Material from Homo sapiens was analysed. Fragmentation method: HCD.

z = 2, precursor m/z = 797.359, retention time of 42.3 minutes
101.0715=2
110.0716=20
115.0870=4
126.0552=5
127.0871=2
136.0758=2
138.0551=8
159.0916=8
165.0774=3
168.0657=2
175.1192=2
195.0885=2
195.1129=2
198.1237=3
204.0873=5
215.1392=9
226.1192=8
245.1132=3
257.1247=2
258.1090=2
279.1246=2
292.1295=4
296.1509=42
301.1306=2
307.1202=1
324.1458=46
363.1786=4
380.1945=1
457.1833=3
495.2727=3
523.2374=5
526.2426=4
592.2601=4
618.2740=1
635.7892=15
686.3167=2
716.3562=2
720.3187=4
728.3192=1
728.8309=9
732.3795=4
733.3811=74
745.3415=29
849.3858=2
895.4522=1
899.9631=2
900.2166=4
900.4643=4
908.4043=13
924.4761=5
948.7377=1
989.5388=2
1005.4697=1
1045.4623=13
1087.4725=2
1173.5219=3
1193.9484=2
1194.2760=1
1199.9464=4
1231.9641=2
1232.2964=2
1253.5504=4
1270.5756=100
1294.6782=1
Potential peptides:
#1 HWPQHYPAC[+57.0215]GGQR - 0.99
Modifications: carbamidomethylation on C9
Elemental formula: C70H96N24O18S
Theoretical neutral mass: 1592.7055 Da
Bond coverage: 7 of 12
Protein: Carbonic anhydrase 6 (CA6, P23280)
Taxon: Homo sapiens
Precursor neutral mass: 1592.703 Da
Fragment annotation:
101.0715,imm Q
110.0716,imm H
136.0758,imm Y
159.0916,imm W
175.1192,y1+
198.1237,int(PQ-CO)
226.1192,int(PQ)
296.1509,a2+
301.1306,int(HY)
324.1458,b2+
363.1786,int(PQH)
523.2374,y9++
526.2426,int(PQHY)
635.7892,y11++
686.3167,b5+
720.3187,y12-NH3++
728.3192,y7-NH3+
728.8309,y12++
745.3415,y7+
849.3858,b6+
908.4043,y8+
1045.4623,y9+
1173.5219,y10+
1253.5504,y11-NH3+
1270.5756,y11+